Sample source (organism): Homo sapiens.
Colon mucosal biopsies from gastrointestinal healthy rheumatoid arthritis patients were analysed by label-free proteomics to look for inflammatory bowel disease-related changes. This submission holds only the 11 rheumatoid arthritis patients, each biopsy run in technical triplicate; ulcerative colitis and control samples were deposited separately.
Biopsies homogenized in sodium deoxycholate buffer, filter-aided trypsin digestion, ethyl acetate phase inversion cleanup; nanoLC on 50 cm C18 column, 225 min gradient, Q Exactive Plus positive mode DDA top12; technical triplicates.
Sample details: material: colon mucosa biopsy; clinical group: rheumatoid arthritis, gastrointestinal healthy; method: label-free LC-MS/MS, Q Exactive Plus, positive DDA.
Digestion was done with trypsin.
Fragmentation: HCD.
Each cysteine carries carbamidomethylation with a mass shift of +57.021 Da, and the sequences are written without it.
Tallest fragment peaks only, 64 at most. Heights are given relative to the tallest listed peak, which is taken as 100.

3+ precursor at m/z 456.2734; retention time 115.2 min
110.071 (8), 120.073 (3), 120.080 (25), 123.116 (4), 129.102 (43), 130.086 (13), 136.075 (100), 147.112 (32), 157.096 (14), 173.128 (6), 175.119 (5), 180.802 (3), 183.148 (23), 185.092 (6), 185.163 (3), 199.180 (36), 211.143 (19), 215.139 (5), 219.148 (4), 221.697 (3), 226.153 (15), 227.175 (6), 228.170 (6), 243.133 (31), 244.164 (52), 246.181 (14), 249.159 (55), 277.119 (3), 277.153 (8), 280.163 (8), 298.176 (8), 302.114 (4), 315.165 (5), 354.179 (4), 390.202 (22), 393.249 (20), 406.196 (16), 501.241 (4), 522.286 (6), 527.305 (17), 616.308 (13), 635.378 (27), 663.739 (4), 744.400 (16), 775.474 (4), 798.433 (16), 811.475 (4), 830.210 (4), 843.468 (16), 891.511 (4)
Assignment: LLSPLVKDWAPK - 0.99
Elemental formula: C66H107N15O16 | Calculated mass: 1365.8020 Da | Explained intensity: 38% | Residues whose order the peaks leave open: P4-L5, D8-A10
Interpreted peaks: 129.102 y1-H2O, 130.086 y1-NH3, 147.112 y1, 199.180 a2, 226.153 y2-H2O, 227.175 b2, 244.164 y2, 298.176 y3-NH3, 393.249 b4-H2O, 501.241 KDWA internal, 527.305 y9²⁺, 616.308 y5, 744.400 y6, 843.468 y7